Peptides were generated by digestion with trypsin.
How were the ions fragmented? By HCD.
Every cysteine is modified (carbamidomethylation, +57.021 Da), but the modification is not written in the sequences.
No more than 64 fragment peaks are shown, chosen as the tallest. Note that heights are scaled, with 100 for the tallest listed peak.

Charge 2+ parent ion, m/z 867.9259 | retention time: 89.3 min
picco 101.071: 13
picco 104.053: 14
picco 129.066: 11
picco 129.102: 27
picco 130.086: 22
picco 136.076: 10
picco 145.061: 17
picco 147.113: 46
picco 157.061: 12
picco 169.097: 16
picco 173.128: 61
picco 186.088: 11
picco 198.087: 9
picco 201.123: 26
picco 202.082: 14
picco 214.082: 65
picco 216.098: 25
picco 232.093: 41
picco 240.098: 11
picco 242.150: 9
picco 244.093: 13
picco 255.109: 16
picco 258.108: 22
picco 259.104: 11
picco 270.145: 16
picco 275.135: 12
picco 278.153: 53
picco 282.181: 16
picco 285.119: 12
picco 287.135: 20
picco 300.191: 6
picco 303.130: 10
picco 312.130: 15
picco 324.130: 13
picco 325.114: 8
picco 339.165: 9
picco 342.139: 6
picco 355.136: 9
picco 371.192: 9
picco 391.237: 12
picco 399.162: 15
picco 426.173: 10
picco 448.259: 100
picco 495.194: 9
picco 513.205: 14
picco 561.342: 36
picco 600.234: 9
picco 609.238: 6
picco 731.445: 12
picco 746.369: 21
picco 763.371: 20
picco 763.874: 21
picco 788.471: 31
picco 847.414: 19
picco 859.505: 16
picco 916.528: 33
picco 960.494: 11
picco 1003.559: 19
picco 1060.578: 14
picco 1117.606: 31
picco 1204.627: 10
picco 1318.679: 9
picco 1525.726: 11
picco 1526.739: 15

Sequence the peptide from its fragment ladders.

In neutral form, the 2+ precursor at m/z 867.9259 has a mass of 1733.837 Da.

The y ladder begins at 19.018 (water plus a proton) and is read from the C-terminus:
y1 147.113: +128.095 = K
y2 278.153: +131.040 = M
y3 391.237: +113.084 = L/I
y4 448.259: +57.022 = G
y5 561.342: +113.083 = L/I
y7 731.445: +170.103 = a gap (could be A + V, or G + L/I, in either order)
y8 788.471: +57.026 = G
y9 859.505: +71.034 = A
y10 916.528: +57.023 = G
y11 1003.559: +87.031 = S
y12 1060.578: +57.019 = G
y13 1117.606: +57.028 = G
y14 1204.627: +87.021 = S
y ion 1318.679: +114.052 = a mass that would fit N, or G + G
Remaining mass between the last y ion and MH+: 416.17 = residues not identified by this step

Stepping through the b ions from the N-terminus, beginning from a proton (1.007):
b ion 232.093: +231.086 = a gap (could be A + C(+57.02), in either order)
b ion 303.130: +71.037 = A

From b 303.130, y 1318.679 and the neutral mass: 114.04 = a mass that would fit N, or G + G

Reading, N- to C-terminus: [gap 231.086]A[gap 114.04][gap 114.052]SGGSGAG[gap 170.103]LGLMK (unresolved stretches are given as masses). Each L may be isoleucine.

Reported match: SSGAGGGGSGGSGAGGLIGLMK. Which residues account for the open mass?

231.086: SSG, 231.086 by calculation
114.04: GG, 114.043 by calculation
114.052: GG, 114.043 by calculation
170.103: GL, 170.106 by calculation
Peptide mass: 1733.837 Da (calculated).

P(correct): 99%
Identified fragments: 448.26 y4, 214.08 b3-H2O, 278.15 y2, 147.11 y1, 232.09 b3, 561.34 y5, 916.53 y10, 788.47 y8, 1117.61 y13, 129.10 y1-H2O, 216.10 internal SGA, 130.09 y1-NH3, 1003.56 y11, 145.06 internal SG, 859.51 y9, 399.16 b6-H2O, 202.08 internal GGS, 1060.58 y12, 104.05 imm. M, 513.21 b8-H2O, 101.07 internal GA-CO, 285.12 b4-H2O, 391.24 y3, 275.14 a4, 731.45 y7, 157.06 b2-H2O, 129.07 internal GA, 186.09 internal GAG, 259.10 internal GGGS, 1204.63 y14, 303.13 b4, 600.23 b9-H2O, 198.09 internal SGA-H2O, 1318.68 y16, 342.14 b5-H2O